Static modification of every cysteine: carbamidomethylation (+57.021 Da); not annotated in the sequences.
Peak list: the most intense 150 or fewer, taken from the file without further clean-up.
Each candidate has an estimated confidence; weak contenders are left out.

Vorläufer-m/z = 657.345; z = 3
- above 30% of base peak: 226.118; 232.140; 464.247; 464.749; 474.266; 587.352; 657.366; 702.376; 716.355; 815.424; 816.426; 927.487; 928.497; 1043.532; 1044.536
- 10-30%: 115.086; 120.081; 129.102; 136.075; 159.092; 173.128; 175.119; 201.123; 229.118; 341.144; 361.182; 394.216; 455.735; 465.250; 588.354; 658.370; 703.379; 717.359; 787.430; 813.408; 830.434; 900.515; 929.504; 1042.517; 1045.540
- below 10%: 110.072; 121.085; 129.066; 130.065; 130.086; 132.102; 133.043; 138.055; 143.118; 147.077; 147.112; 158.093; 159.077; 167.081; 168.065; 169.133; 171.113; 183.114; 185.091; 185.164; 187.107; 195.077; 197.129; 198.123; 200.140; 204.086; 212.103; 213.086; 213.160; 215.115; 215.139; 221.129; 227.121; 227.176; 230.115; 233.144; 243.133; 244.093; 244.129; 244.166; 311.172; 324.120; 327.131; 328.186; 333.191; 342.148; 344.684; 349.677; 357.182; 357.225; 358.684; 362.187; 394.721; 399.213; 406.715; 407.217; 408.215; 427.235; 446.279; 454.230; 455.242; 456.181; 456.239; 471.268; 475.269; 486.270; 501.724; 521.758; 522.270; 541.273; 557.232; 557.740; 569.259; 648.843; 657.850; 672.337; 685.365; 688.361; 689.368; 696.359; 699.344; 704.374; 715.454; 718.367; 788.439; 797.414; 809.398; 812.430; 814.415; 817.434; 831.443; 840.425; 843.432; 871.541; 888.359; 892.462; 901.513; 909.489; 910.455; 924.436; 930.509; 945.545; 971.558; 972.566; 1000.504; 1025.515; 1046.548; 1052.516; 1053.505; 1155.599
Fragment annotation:
  158.093 y1-NH3
  173.128 a2
  175.119 y1
  183.114 b2-H2O
  185.091 internal-DP-CO
  185.164 internal-VI-CO
  198.123 internal-PQ-CO
  201.123 b2
  213.086 internal-DP
  213.160 internal-VI
  215.115 y2-NH3
  215.139 internal-LE-CO
  226.118 internal-PQ
  227.121 internal-PQ isotope
  227.176 internal-LL
  229.118 internal-EV
  232.140 y2
  233.144 y2 isotope
  243.133 internal-LE
  244.093 internal-QD
  328.186 internal-VID
  341.144 internal-DPQ
  342.148 internal-DPQ isotope
  349.677 b6-H2O^2
  357.225 b3
  358.684 b6^2
  361.182 y3
  362.187 y3 isotope
  399.213 b7-H2O^2
  406.715 y7-H2O^2
  407.217 y7-H2O^2 isotope
  408.215 b7^2
  454.230 internal-IDPQ
  455.242 y8-H2O^2
  455.735 y8-NH3^2
  456.239 y8-NH3^2 isotope
  464.247 y8^2
  464.749 y8^2 isotope
  465.250 y8^2 2nd isotope
  474.266 y4
  475.269 y4 isotope
  486.270 b4
  521.758 y9^2
  522.270 b9^2
  587.352 y5
  588.354 y5 isotope
  688.361 a6
  689.368 a6 isotope
  696.359 internal-PQDLLE
  702.376 y6
  703.379 y6 isotope
  716.355 b6
  717.359 b6 isotope
  718.367 b6 2nd isotope
  787.430 a7
  788.439 a7 isotope
  797.414 b7-H2O
  812.430 y7-H2O
  813.408 y7-NH3
  814.415 y7-NH3 isotope
  815.424 b7
  816.426 b7 isotope
  817.434 b7 2nd isotope
  830.434 y7
  831.443 y7 isotope
  910.455 y8-NH3
  927.487 y8
  928.497 y8 isotope
  929.504 y8 2nd isotope
  930.509 y8 3rd isotope
  1025.515 b9-H2O
  1042.517 y9
  1043.532 b9
  1044.536 b9 isotope
  1045.540 b9 2nd isotope
  1046.548 b9 3rd isotope
  1155.599 y10
Proposed peptide: SIRETEVIDPQDLLEGR
How sure: 99%
Mods: none | Calculated monoisotopic mass: 1969.0116 Da | Explained intensity: 77% | Bonds covered: 14 of 16 | From protein: Syndecan-4 (SDC4, P31431) | Protein's organism: Homo sapiens

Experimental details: Sample organism: Homo sapiens. Conditions of this sample: material: urine; clinical group: healthy; extract: protein fraction (ultrafiltration retentate, digested); fraction: fraction 6; method: LC-MS/MS, Q Exactive. Fragmentation was carried out by HCD.